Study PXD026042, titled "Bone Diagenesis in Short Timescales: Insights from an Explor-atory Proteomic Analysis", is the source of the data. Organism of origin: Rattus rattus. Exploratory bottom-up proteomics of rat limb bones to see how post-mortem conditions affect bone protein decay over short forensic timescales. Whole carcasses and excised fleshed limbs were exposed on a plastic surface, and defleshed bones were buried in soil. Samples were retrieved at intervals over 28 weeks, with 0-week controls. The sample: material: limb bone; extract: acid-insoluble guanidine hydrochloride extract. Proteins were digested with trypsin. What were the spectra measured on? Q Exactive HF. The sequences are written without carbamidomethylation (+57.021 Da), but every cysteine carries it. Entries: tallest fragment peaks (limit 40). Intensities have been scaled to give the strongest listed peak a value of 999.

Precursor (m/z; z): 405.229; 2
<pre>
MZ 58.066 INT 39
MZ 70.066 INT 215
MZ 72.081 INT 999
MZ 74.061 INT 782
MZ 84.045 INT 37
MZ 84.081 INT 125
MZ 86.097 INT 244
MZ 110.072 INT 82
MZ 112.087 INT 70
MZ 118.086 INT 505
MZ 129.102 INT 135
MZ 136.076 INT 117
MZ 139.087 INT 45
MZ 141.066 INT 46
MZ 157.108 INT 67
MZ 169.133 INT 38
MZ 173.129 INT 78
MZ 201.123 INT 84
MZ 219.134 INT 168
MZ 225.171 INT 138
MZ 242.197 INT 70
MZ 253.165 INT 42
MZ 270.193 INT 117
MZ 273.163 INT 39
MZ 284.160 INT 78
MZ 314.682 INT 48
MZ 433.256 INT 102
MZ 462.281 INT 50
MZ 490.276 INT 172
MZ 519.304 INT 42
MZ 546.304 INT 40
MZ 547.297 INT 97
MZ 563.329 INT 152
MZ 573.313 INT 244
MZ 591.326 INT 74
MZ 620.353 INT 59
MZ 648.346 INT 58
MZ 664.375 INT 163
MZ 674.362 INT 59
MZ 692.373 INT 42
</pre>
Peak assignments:
ion	m/z
y1	118.086
y2	219.134
b2	270.193
b3	433.256
b4	490.276
b5	591.326
b6	692.373
y2-H2O	201.123
b2-NH3	253.165
b5-H2O	573.313
b6-H2O	674.362
a2	242.197
a4	462.281
a5	563.329
a6	664.375
Imm-V	72.081
Imm-T	74.061
Imm-L/I	86.097
Imm-R-NH3	112.087
Imm-Y	136.076
ID: RIYGTTV
Estimated probability: 99%
Calculated monoisotopic mass: 808.4443 Da | Matched intensity: 74% | Backbone bonds with an ion: 5 of 6 | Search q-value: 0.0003 | Source protein: Osteocalcin (Bglap, P04640) | Location: 93-99 | Observed mass: 808.443 Da | Residues the ladder does not order: R1-I2